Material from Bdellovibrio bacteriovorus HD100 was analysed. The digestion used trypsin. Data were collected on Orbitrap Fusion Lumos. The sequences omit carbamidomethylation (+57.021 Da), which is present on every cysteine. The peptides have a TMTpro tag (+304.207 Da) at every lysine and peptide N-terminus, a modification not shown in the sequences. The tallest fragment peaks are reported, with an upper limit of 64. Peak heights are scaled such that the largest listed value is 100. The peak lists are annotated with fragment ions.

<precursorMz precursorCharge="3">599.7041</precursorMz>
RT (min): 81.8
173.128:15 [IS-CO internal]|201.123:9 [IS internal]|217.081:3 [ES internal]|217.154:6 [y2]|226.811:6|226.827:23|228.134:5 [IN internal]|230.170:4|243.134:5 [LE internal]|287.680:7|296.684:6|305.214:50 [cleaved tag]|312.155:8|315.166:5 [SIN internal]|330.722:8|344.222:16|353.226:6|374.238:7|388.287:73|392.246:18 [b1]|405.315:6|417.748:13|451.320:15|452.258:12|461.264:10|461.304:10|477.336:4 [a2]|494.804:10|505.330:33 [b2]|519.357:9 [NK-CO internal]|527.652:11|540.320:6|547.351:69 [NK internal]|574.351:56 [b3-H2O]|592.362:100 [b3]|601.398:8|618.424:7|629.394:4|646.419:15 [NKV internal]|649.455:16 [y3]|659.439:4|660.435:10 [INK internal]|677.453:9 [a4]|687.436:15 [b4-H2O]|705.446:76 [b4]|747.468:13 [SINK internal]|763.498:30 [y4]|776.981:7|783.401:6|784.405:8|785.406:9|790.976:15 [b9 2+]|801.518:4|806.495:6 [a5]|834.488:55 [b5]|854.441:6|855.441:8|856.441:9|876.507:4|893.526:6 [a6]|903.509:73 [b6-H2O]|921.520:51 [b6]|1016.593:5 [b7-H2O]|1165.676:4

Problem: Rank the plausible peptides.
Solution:
  SISLESINKVV (firm)